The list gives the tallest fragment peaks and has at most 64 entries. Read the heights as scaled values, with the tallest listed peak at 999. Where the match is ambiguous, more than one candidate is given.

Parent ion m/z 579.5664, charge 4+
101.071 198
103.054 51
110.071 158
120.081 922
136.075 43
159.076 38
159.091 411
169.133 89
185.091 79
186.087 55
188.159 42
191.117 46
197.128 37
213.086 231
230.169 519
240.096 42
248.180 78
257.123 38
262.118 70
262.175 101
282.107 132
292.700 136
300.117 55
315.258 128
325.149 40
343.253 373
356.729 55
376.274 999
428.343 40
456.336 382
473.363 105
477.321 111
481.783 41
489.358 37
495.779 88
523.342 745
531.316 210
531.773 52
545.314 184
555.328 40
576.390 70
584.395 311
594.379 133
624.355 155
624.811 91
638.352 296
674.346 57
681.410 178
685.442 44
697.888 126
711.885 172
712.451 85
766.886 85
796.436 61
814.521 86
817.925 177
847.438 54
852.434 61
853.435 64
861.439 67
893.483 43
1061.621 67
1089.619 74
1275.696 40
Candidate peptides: unassigned
Neutral mass: 2314.236 Da

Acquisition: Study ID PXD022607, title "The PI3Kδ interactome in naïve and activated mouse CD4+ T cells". The sample was prepared from Mus musculus. Recorded for this sample: material: CD4+ T cell blasts; extract: streptavidin affinity purification; mixed: p110δ-AviTag vs control pull-down, unstimulated vs TCR-stimulated. The digesting enzyme was trypsin. The measurements used Q Exactive Plus as the mass spectrometer and HCD for fragmentation.